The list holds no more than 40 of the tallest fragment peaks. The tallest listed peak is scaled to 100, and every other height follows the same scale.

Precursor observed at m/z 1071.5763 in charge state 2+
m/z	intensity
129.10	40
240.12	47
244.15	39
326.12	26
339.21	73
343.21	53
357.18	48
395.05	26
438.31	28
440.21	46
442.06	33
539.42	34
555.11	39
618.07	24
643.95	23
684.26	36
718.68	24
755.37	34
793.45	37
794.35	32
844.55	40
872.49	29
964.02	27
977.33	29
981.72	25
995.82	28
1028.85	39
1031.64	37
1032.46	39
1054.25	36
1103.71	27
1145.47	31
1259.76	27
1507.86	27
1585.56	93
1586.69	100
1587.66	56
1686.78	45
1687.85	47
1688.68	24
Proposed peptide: VGTVVTPDNDIYIAGGQVPVK
Probability: 90%
PTMs: none
Calculated monoisotopic mass: 2141.1368 Da
Precursor error: +0.6 ppm
Intensity explained: 52%
Precursor neutral mass: 2141.138 Da
Peaks accounted for:
a2	129.10
b3-18	240.12
y3-17	326.12
b4-18	339.21
y3	343.21
b4	357.18
b5-18	438.31
y4	442.06
y7	684.26
y8	755.37
y15^2+	793.45
y10	1031.64
y12	1259.76
y15	1585.56
y15 13C	1586.69
y16	1686.78
y16 13C	1687.85

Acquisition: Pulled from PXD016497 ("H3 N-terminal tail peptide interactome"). The sample originates from Xenopus laevis. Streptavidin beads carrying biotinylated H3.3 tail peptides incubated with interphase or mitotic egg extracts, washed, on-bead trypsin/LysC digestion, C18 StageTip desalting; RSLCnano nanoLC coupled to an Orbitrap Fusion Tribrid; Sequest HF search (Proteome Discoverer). Protein digestion was performed with trypsin. These are HCD spectra. Fragments were measured at unit resolution, so match them within 0.5 m/z.